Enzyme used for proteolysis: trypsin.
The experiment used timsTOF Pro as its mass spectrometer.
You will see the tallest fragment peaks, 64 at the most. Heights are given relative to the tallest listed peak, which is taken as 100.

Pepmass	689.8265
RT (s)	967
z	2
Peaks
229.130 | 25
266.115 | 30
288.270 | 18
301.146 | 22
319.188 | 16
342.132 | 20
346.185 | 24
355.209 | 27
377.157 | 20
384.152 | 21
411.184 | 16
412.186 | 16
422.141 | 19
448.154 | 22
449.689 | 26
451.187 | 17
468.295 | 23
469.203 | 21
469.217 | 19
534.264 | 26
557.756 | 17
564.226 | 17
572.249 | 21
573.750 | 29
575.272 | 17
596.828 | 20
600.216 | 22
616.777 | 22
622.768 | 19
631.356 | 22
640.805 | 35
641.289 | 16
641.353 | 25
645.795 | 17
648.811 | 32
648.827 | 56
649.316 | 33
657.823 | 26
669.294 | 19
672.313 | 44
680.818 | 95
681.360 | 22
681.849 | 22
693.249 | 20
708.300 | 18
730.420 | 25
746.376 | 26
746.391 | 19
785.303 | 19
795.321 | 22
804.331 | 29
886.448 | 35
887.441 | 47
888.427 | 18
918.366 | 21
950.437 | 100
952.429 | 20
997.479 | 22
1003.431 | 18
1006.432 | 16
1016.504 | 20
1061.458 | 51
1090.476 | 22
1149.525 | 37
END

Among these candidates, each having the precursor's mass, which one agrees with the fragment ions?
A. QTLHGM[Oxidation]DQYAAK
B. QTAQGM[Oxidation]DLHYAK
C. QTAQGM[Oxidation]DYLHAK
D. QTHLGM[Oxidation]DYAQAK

It's C: QTAQGM[Oxidation]DYLHAK.

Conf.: 99%
Marked peaks: y3 355.209, y4 468.295, y5 631.356, y6 746.376, y8 950.437, y10 1149.525, y10 2+ 575.272, b3 301.146, b11 2+ 616.777, y9-NH3 1061.458, b4-NH3 412.186, b5-NH3 469.203, b9-H2O 1006.432, b10-H2O 2+ 572.249, parent-CH4SO 2+ 657.823, parent-H2O 2+ 680.818